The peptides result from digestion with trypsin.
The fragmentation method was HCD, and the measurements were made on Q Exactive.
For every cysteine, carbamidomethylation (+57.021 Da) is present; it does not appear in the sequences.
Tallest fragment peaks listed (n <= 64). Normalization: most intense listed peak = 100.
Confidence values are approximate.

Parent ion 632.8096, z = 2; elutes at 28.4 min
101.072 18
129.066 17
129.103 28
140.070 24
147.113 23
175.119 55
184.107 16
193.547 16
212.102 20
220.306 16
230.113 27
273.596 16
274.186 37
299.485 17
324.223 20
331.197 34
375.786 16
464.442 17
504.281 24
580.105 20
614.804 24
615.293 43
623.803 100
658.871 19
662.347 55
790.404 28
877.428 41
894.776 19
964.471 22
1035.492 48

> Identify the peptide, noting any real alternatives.
QTASSQSATEVR (0.99)

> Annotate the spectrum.
y1 at 175.119; y2 at 274.186; y4 at 504.281; y6 at 662.347; y7 at 790.404; y8 at 877.428; y9 at 964.471; y10 at 1035.492; b2 at 230.113; b2-H2O at 212.102; a1 at 101.072; parent-H2O++ at 623.803

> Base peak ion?
m/z 623.803 is due to parent-H2O++, that is, the whole peptide after loss of water.

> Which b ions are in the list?
b2.

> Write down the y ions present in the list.
y1, y2, y4, y6, y7, y8, y9 and y10.

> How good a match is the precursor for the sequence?
Taking 632.8100 as the calculated m/z, the error equals -0.7 ppm.